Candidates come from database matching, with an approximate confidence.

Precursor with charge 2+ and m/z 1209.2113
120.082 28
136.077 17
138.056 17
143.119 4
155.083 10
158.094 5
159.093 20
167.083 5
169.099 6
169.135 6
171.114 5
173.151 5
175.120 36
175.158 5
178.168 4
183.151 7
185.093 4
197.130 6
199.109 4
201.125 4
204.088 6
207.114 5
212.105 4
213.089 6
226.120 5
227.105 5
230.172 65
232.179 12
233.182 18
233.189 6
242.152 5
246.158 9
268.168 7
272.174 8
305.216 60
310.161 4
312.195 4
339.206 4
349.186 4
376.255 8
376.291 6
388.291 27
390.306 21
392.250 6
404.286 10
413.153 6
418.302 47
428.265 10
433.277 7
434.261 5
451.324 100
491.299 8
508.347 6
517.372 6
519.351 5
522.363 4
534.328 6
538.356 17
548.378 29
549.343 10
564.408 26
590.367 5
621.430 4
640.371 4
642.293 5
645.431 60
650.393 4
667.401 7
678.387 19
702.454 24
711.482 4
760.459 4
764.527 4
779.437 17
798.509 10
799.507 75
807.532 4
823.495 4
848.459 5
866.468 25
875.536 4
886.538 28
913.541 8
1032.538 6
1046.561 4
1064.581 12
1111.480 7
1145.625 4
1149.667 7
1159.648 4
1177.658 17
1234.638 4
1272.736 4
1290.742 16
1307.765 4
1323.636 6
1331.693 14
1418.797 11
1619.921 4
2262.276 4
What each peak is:
internal-PG	155.083
internal-SP-H2O	167.083
internal-PT-CO	171.114
internal-SP	185.093
internal-PT	199.109
internal-IS	201.125
internal-LQ	242.152
tag ion	305.216
internal-PTL	312.195
a1	390.306
b1	418.302
y1	451.324
y2	548.378
b2	549.343
y3	645.431
a3	650.393
b3	678.387
y4	702.454
b4	779.437
y5	799.507
b5-H2O	848.459
b5	866.468
y6	886.538
b7-H2O	1046.561
b7	1064.581
a8	1149.667
b8-H2O	1159.648
b8	1177.658
b9-H2O	1272.736
b9	1290.742
b10	1418.797
Match: (+304.21)-IMETSPTLLQISPGPPK(+304.21) (prob. 99%)
Calculated monoisotopic mass: 2416.3897 Da | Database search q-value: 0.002 | Source protein: Rab11 family-interacting protein 5 (Rab11fip5, Q8R361) | Residues: 629-645 | Species: Mus musculus | Order not shown by the fragments: P6-T7

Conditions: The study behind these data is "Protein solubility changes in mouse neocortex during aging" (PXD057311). This one is from Mus musculus. Recorded for this sample: run type: fraction series; material: neocortex; fraction: basic pH fraction 20. The sample was digested using trypsin. Peptides were fragmented with HCD and the spectra were recorded on Orbitrap Exploris 480.